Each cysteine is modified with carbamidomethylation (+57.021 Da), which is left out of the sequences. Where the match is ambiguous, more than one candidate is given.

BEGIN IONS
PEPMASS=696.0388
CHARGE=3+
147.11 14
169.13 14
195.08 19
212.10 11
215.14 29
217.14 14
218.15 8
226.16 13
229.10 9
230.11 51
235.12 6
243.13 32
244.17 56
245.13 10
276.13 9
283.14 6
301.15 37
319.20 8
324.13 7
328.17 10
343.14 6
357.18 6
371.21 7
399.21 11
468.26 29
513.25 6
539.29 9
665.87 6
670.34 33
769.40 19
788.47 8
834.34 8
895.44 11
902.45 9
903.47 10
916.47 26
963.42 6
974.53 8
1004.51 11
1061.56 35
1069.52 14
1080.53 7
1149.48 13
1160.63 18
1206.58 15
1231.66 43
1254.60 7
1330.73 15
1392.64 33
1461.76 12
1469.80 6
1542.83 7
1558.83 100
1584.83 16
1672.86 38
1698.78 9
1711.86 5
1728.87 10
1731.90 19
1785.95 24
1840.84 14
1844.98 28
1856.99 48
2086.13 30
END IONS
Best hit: TQALNPMVAVSADKNNITAK
Reliability: secure
Modified residues: none
Precursor error: +2.7 ppm
Explained intensity: 48%
From protein: SUMO-activating enzyme subunit 1 (NEMVEDRAFT_v1g80438, A7RG90)
Taxon: Nematostella vectensis
Peak assignments:
* 147.11 = y1
* 218.15 = y2
* 319.20 = y3
* 788.47 = y7
* 974.53 = y9
* 1061.56 = y10
* 1160.63 = y11
* 1231.66 = y12
* 1330.73 = y13
* 665.87 = y13++
* 1461.76 = y14
* 1558.83 = y15
* 1672.86 = y16
* 1785.95 = y17
* 1856.99 = y18
* 230.11 = b2
* 301.15 = b3
* 212.10 = b2-H2O
* 283.14 = b3-H2O
* 215.14 = internal IT
* 229.10 = internal PM
* 328.17 = internal PMV
* 343.14 = internal NPM
* 399.21 = internal PMVA

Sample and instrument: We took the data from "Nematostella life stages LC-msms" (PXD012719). Sample source (organism): Nematostella vectensis. Digestion of the proteins employed trypsin. The peptides were measured on Q Exactive. Fragment m/z values are singly charged equivalents where a charge could be assigned, and as recorded otherwise.